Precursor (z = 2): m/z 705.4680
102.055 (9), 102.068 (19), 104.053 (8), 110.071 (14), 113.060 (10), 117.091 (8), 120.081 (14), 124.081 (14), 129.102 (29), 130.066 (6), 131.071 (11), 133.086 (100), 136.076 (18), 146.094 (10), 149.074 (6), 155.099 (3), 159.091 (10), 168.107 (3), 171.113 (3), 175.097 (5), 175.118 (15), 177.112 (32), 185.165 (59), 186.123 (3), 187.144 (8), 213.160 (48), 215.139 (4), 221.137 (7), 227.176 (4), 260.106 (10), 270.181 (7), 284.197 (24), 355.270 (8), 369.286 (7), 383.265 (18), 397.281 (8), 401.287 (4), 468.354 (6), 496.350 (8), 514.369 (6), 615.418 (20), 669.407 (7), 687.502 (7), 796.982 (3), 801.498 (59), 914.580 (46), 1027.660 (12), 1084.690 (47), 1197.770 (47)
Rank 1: LVLGLIWTIILR
Confidence: 99%
Alternatives: none close
PTMs: none | Chemical formula: C70H120N16O14 | Monoisotopic mass: 1408.9170 Da | Explained intensity: 56% | Cleavages seen: 9 of 11 | Source protein: Spectrin beta chain, erythrocytic (Sptb, P15508) | Location: 145-156 | Neutral mass: 1408.921 Da
What each peak is:
159.091 → immonium W
171.113 → int(LG)
175.118 → y1+
185.165 → a2+
187.144 → int(TI-CO)
213.160 → b2+
215.139 → int(TI)
227.176 → int(LI)
270.181 → int(VLG)
284.197 → int(LGL)
355.270 → a4+
383.265 → b4+
397.281 → int(LGLI)
401.287 → y3+
468.354 → a5+
496.350 → b5+
514.369 → y4+
615.418 → y5+
801.498 → y6+
914.580 → y7+
1027.660 → y8+
1084.690 → y9+
1197.770 → y10+

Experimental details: The sample analysed here came from Mus musculus. Experimental condition: material: brain. Proteolysis: trypsin. Acquisition was done on Q Exactive.